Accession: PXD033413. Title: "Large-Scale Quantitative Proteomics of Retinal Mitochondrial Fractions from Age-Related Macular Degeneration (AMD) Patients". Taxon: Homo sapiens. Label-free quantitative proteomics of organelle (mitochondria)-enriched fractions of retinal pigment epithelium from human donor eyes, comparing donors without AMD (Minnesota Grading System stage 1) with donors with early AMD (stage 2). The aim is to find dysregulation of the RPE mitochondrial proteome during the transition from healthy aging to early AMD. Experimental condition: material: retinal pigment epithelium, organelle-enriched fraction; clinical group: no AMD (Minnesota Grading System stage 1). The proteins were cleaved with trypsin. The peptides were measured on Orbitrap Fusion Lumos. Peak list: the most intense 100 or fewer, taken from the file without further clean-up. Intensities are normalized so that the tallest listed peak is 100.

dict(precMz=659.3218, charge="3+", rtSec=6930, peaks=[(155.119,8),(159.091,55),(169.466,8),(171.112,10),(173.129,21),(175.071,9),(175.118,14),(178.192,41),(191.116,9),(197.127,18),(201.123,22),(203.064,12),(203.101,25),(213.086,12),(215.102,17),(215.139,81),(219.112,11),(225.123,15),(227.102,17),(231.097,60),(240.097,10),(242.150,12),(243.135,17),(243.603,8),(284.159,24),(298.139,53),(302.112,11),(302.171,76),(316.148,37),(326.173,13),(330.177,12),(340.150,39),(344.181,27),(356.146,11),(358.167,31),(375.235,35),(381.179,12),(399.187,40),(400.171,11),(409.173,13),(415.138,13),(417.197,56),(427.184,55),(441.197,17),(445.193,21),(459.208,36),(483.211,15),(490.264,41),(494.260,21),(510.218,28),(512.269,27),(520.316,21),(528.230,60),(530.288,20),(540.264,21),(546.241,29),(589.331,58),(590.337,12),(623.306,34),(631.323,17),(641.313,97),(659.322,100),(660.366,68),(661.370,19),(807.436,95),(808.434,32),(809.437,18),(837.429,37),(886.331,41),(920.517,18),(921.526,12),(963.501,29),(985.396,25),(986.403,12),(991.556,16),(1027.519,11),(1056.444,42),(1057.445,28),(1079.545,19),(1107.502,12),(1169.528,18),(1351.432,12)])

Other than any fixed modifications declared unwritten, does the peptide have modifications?
Modified: yes (carbamidomethylation on C3).

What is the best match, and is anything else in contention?
VGC[+57.0215]NPNEDVAIFAVDSLR [99%]

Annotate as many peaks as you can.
{"175.118": "y1", "298.139": "int. DSL-H2O", "316.148": "int. DSL", "375.235": "y3", "490.264": "y4", "510.218": "b5-H2O", "528.230": "b5", "589.331": "y5", "590.337": "y5 iso1", "659.322": "precursor+++", "807.436": "y7", "808.434": "y7 iso1", "809.437": "y7 iso2", "886.331": "b8", "920.517": "y8", "921.526": "y8 iso1", "985.396": "b9", "986.403": "b9 iso1", "991.556": "y9", "1056.444": "b10", "1057.445": "b10 iso1", "1169.528": "b11"}

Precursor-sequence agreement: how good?
Using the theoretical m/z of 659.3229, one obtains an error of -1.7 ppm.

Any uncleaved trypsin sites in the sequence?
None present.

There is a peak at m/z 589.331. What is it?
The peak at m/z 589.331 is the ion y5, which here means the last 5 residues (VDSLR), charge 1+.